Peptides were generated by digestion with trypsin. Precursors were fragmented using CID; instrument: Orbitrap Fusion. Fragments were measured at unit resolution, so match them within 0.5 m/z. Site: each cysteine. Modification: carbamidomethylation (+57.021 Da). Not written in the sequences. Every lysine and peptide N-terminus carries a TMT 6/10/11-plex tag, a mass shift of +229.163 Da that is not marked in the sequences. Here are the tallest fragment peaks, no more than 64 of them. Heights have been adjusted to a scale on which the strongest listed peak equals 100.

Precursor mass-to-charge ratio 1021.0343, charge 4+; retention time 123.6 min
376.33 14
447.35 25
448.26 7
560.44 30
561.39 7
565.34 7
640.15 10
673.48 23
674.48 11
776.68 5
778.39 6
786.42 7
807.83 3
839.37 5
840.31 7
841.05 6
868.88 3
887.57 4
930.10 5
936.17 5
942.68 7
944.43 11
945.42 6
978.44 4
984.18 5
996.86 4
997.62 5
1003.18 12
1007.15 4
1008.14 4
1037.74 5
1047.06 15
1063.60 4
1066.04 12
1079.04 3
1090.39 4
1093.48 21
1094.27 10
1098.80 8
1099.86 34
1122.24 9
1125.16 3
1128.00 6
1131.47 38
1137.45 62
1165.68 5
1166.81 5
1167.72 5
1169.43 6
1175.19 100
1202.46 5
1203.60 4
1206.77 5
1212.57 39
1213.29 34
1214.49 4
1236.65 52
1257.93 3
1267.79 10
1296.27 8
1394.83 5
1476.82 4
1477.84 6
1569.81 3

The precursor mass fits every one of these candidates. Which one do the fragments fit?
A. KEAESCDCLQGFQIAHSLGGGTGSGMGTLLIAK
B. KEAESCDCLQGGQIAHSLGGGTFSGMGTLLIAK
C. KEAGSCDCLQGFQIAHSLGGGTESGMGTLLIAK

A, that is, KEAESCDCLQGFQIAHSLGGGTGSGMGTLLIAK. Matched b and y ions: 23 for A, 17 for B and 18 for C.

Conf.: 0.99
Fragment ions: 376.33 [y(1)] | 447.35 [y(2)] | 560.44 [y(3)] | 673.48 [y(4)] | 887.57 [y(6)] | 1099.86 [y(21)++] | 640.15 [b(7)++] | 1003.18 [b(25)+++] | 1212.57 [b(31)+++] | 448.26 [y(2) iso1] | 561.39 [y(3) iso1] | 674.48 [y(4) iso1]